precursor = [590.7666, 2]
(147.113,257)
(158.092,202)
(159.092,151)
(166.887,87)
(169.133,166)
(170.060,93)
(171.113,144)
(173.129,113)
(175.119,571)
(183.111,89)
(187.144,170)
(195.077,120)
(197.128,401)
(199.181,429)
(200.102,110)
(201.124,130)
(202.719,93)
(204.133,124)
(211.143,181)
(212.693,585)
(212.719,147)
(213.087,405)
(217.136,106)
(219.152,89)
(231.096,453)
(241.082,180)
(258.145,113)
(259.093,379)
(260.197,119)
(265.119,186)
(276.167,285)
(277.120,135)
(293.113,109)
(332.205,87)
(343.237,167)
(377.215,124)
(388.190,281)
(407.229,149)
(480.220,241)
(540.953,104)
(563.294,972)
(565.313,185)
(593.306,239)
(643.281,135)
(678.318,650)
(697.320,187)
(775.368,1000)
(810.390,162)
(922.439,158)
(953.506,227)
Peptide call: EEFPDWTTR, 99%
Calculated monoisotopic mass: 1179.5197 Da | Mass error: -0.9 ppm | Backbone bonds with an ion: 7 of 8 | Organism: Homo sapiens | Residues whose order the peaks leave open: none
What each peak is:
- 775.368: y6
- 563.294: y4
- 678.318: y5
- 175.119: y1
- 231.096: a2
- 213.087: internal PD
- 259.093: b2
- 276.167: y2
- 388.190: y6++
- 158.092: y1-NH3
- 241.082: b2-H2O
- 922.439: y7
- 159.092: Imm-W
- 277.120: internal EF
- 377.215: y3

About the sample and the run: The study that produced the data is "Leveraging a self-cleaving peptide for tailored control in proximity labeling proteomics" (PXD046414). Sample species: Homo sapiens. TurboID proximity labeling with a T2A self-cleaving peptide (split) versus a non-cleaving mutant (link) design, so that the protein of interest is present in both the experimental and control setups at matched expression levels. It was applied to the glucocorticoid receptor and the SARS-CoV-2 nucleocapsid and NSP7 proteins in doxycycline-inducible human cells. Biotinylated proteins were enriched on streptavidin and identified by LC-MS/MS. Recorded for this sample: material: cells; extract: streptavidin pull-down of biotinylated proteins. The protease here was trypsin. MS instrument: Q Exactive HF. Where isotope peaks gave a fragment's charge, it was converted to its singly charged m/z.